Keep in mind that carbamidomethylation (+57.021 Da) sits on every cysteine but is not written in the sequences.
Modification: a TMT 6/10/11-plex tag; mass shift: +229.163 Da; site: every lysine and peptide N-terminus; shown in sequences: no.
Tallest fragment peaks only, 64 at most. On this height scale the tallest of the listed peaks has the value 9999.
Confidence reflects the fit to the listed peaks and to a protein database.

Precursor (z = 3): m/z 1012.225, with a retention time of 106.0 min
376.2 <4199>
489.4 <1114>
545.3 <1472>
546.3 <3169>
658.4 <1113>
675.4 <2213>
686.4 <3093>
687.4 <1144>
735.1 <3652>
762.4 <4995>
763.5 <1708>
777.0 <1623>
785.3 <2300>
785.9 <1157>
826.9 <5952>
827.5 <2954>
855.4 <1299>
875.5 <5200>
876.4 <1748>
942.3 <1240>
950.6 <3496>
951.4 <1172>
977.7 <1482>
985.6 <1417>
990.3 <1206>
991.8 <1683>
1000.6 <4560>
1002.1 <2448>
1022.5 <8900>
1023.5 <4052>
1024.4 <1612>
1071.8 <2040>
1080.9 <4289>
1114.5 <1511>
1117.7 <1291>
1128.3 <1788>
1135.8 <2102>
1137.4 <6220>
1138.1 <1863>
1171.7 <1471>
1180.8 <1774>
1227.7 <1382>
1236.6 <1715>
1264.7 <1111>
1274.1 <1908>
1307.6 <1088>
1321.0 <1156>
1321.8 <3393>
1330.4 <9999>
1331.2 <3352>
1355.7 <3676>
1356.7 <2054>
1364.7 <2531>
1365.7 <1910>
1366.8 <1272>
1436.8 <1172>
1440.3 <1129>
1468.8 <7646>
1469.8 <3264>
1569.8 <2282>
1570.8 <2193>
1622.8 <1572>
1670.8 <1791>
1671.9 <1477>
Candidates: {"TLNQPDSQ[Deamidated]LQLTTGN[Deamidated]GLFLSEGLK": 0.60, "TLN[Deamidated]QPDSQLQLTTGN[Deamidated]GLFLSEGLK": 0.20, "TLNQ[Deamidated]PDSQLQLTTGN[Deamidated]GLFLSEGLK": 0.10}
The fragments leave the site open.
Measured neutral mass: 3033.653 Da
Ion assignments (first sequence):
376.2 → y1
489.4 → y2
546.3 → y3
658.4 → a4 or y4-NH3
675.4 → y4
686.4 → b4
687.4 → b4 iso1
735.1 → b11^2
762.4 → y5
763.5 → y5 iso1
785.3 → b12^2
826.9 → b13-H2O^2
855.4 → b14-H2O^2
875.5 → y6
876.4 → y6 iso1
950.6 → b16^2
985.6 → b7
1022.5 → y7
1023.5 → y7 iso1
1071.8 → b18-H2O^2
1080.9 → b18^2
1114.5 → b8
1117.7 → y8-H2O or y19-H2O^2
1128.3 → b19-H2O^2
1135.8 → y8
1137.4 → b19^2
1171.7 → b20-H2O^2
1180.8 → b20^2
1227.7 → b9
1264.7 → b22-H2O^2
1307.6 → y10
1330.4 → b23^2
1355.7 → b10
1356.7 → b10 iso1
1364.7 → y11
1365.7 → y11 iso1
1468.8 → b11
1469.8 → b11 iso1
1569.8 → b12
1570.8 → b12 iso1
1670.8 → b13
1671.9 → b13 iso1

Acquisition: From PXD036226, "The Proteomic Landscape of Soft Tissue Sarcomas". The biological material was derived from Homo sapiens. Recorded for this sample: material: formalin-fixed paraffin-embedded tumour tissue; clinical group: soft tissue sarcoma; mixed: 10 sarcoma patient samples plus pooled reference; fraction: high-pH fraction 04. Digestion protease: trypsin. The instrument in this experiment was Orbitrap Fusion Lumos; ions were fragmented by CID. Fragment m/z values are accurate only to about 0.5.